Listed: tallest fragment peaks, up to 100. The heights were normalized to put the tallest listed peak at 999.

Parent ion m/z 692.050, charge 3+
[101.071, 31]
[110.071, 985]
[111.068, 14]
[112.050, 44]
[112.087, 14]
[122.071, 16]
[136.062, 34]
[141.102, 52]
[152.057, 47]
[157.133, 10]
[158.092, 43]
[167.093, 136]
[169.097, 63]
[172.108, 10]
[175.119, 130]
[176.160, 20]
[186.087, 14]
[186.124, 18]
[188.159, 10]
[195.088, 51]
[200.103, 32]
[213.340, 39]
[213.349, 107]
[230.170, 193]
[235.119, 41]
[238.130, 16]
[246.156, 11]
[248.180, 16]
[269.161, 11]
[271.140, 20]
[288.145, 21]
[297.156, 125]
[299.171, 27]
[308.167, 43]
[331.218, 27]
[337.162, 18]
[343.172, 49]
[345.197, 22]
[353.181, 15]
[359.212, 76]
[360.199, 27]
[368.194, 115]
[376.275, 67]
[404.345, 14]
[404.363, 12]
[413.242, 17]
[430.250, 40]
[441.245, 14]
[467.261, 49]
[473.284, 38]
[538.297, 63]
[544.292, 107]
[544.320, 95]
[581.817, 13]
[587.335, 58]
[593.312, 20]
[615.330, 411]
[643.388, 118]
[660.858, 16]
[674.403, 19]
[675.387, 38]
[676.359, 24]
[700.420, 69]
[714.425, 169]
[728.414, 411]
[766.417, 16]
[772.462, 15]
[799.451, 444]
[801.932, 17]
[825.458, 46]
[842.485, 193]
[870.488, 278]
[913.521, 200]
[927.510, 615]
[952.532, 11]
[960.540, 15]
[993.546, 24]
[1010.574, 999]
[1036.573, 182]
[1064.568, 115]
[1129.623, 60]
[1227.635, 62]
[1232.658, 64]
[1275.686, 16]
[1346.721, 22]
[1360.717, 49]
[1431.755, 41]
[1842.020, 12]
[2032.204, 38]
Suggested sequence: (tmt)-EANALAAGHPAQAVAINAR, probability 99%
Modifications: a TMT 6/10/11-plex tag on the N-terminus
Measured neutral mass: 2073.128 Da
Fragment annotation: [(1010.574, "y_10"), (110.071, "immonium H"), (927.510, "b_8"), (799.451, "b_6"), (615.330, "b_4"), (728.414, "b_5"), (870.488, "b_7"), (913.521, "y_9"), (230.170, "intact tag"), (842.485, "y_8"), (1036.573, "a_9"), (714.425, "y_7"), (167.093, "int GH-28"), (175.119, "y_1"), (297.156, "int PAQ"), (643.388, "y_6"), (368.194, "int PAQA"), (1064.568, "b_9"), (544.292, "b_3"), (544.320, "y_5"), (359.212, "b_1"), (700.420, "a_5"), (1232.658, "b_11"), (538.297, "int PAQAVA"), (169.097, "int PA"), (587.335, "a_4"), (141.102, "int PA-28"), (195.088, "int GH"), (467.261, "int PAQAV"), (343.172, "y_3-17"), (1360.717, "b_12"), (825.458, "y_8-17"), (158.092, "y_1-17"), (1431.755, "b_13"), (235.119, "int HP"), (430.250, "b_2"), (473.284, "y_4"), (200.103, "int AQ"), (101.071, "immonium Q"), (331.218, "a_1"), (299.171, "int NAL"), (360.199, "y_3"), (993.546, "y_10-17"), (1346.721, "y_14"), (271.140, "int AQA"), (337.162, "int AAGH"), (1275.686, "y_13"), (112.087, "immonium R-17"), (186.087, "int AN"), (246.156, "y_2"), (172.108, "int AQ-28")]

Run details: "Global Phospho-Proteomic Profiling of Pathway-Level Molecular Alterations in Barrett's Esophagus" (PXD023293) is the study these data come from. Organism(s): Homo sapiens. Experimental condition: material: esophageal biopsy; multiplexed: Barrett's esophagus, paired adjacent normal and non-Barrett's control biopsies. Digestion protease: trypsin. Run on Q Exactive HF-X. Peaks come from MaxQuant's processed lists, in which most multiply charged fragments are given as 1+.